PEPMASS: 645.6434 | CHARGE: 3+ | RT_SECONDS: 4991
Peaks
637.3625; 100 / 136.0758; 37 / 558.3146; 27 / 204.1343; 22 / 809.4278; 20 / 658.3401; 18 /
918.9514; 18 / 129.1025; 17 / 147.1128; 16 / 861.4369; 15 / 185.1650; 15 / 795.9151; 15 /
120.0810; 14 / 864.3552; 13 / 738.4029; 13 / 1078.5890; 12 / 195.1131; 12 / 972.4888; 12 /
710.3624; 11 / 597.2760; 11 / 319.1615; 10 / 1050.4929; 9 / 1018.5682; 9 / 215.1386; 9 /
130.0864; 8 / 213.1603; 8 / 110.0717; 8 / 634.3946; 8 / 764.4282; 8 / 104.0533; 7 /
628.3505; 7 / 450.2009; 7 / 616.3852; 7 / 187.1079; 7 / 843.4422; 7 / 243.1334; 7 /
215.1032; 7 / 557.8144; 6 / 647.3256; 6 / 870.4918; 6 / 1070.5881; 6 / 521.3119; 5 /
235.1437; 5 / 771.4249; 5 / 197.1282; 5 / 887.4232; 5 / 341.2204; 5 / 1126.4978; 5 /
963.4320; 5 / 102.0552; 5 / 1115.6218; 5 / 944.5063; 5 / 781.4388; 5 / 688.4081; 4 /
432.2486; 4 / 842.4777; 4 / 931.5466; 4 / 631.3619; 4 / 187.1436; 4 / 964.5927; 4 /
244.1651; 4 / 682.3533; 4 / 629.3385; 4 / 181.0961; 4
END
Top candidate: [-17.0265]-QQNSRLVYVCDPVMGDK 98%
Modified residues: cyclisation to pyroglutamate on the N-terminus | Elemental formula: C82H131N23O27S2 | Theoretical neutral mass: 1933.9026 Da | Precursor mass error: +3.0 ppm | Bonds covered: 8 of 16 | Taxon: Mus musculus | Observed mass: 1933.908 Da
Fragment ions: 136.08 -> immonium Y, 809.43 -> b7, 129.10 -> y1-H2O, 147.11 -> y1, 864.36 -> y8, 972.49 -> b8, 710.36 -> b6, 597.28 -> b5, 319.16 -> y3, 130.09 -> y1-NH3, 104.05 -> immonium M, 450.20 -> y4, 1126.50 -> y10, 963.43 -> y9

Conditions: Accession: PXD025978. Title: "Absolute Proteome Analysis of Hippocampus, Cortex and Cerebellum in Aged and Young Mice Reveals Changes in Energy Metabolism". The material is from Mus musculus. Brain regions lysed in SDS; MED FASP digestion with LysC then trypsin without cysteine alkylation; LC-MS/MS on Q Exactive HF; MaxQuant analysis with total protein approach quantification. The sample: strain: C57BL/10J; extract: SDS lysate, MED FASP LysC and trypsin digest. Protein digestion was performed with trypsin. Acquisition: HCD on Q Exactive HF.